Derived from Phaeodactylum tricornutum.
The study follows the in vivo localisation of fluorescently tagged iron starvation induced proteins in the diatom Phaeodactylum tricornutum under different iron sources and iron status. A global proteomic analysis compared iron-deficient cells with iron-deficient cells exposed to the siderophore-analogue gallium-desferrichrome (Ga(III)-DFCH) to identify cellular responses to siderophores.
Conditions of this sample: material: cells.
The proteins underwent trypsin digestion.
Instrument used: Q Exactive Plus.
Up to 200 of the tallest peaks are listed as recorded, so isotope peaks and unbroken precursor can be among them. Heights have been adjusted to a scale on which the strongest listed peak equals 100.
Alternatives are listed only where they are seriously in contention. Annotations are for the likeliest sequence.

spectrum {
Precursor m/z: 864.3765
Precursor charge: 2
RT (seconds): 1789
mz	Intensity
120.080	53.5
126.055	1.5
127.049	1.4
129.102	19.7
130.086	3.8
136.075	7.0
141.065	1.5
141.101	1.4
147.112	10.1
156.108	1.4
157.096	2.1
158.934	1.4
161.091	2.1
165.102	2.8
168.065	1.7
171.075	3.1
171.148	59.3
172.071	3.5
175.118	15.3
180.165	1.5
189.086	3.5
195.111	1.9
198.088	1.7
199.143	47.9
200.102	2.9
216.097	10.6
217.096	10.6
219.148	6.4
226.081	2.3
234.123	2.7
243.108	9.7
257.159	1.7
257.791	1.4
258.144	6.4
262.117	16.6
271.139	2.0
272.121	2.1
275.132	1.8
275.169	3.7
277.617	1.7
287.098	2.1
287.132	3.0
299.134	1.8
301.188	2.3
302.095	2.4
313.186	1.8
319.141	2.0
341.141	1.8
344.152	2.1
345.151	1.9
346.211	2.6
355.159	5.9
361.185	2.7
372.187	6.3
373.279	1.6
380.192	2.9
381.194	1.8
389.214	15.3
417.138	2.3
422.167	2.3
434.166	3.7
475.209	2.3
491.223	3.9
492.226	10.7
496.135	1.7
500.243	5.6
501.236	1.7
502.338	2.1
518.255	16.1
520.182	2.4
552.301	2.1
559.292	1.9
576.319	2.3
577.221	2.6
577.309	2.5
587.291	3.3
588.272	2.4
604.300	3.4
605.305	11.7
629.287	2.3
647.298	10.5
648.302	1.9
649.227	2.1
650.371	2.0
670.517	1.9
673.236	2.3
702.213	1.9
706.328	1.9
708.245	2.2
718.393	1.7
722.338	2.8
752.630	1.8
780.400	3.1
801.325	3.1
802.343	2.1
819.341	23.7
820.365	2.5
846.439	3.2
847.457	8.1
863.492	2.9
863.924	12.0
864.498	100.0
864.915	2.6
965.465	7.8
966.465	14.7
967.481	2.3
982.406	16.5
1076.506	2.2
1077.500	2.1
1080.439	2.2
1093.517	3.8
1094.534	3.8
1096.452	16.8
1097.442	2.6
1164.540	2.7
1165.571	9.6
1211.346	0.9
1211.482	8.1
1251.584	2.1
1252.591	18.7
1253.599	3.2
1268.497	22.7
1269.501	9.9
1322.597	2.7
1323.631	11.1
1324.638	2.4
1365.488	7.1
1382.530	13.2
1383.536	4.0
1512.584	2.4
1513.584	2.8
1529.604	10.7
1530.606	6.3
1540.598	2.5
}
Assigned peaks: a_2 = 171.148, imm F = 120.080, b_2 = 199.143, y_6 = 819.341, y_10 = 1268.497, y_1-H2O = 129.102, y_8 = 1096.452, int(FN) = 262.117, y_7 = 982.406, y_4 = 518.255, y_3 = 389.214, y_11 = 1382.530, y_12 = 1529.604, y_5 = 647.298, y_1 = 147.112, y_10 iso1 = 1269.501, int(NQ) = 243.108, y_9 = 1211.482, imm Y = 136.075, y_2-NH3 = 258.144, y_3-NH3 = 372.187, y_12 iso1 = 1530.606, b_5-NH3 = 500.243, y_11 iso1 = 1383.536, y_1-NH3 = 130.086, int(FNGD) = 434.166, y_2 = 275.169, int(NG) = 172.071, y_6-H2O = 801.325, y_12-NH3 iso1 = 1513.584, int(VFN) = 361.185, int(FN-CO) = 234.123, b_3 = 346.211, y_12-NH3 = 1512.584, int(D(cam)E) = 302.095, y_5-H2O = 629.287, int(NGD) = 287.098, int(FNG) = 319.141, y_5 iso1 = 648.302, y_2-H2O = 257.159
Proposed peptides:
#1 VVFNGDNYD(cam)EENQK | very likely
Elemental formula: C73H106N20O29
Monoisotopic mass: 1726.7435 Da
Mass error: -2.9 ppm
Intensity explained: 51%
Organism: Phaeodactylum tricornutum
Measured neutral mass: 1726.738 Da